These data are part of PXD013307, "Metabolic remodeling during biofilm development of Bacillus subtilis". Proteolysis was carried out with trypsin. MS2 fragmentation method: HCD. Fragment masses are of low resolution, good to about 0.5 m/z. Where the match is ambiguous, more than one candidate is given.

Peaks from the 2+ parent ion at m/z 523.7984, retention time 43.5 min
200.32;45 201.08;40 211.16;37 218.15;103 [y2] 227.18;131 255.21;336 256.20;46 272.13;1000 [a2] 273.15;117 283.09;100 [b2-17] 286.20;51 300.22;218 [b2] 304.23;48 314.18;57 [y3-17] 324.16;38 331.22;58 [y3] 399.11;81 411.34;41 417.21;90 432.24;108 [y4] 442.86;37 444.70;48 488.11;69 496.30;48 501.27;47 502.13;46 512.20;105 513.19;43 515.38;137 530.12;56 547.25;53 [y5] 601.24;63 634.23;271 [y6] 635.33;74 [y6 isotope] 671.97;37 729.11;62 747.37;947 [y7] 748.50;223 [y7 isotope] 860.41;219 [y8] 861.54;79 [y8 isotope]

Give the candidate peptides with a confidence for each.
WIISDTLAK 99%

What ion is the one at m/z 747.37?
It is y7 at m/z 747.37: the last 7 residues (ISDTLAK), charge 1+.

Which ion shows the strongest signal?
At m/z 272.13 the ion is a2, which denotes the first 2 residues (WI), charge 1+, minus CO.